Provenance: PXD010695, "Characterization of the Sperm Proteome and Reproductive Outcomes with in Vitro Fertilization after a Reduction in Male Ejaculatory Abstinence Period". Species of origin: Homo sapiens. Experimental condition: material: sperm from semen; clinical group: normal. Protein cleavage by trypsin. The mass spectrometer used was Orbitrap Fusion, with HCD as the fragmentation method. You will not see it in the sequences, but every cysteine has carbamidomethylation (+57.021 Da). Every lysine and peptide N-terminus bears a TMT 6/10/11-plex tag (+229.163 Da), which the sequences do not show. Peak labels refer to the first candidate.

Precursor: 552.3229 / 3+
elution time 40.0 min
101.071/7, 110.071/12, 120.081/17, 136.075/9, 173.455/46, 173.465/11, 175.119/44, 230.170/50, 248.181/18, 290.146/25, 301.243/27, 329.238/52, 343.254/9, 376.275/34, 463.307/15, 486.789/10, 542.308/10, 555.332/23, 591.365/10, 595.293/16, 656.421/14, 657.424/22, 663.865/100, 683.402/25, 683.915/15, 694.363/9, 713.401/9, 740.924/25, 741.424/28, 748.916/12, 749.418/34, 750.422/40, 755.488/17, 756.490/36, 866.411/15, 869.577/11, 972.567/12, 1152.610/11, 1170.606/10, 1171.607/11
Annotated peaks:
101.071  imm Q
175.119  y(1)
230.170  cleaved tag
290.146  y(2)
301.243  a(1)
329.238  b(1)
486.789  y(6)++
542.308  y(7)-NH3++
555.332  b(3)
663.865  y(9)++
740.924  b(9)++
741.424  b(9)++ M+1
972.567  y(6)
First choice: VPEQPVKEDR
Conf.: firm
Formula: C67[13C]8H125N17[15N]2O22
Precursor mass error: +0.8 ppm
Share of listed intensity explained: 46%
Observed mass: 1653.947 Da
Order not fixed by the main ion series: P2-E3, P5-E8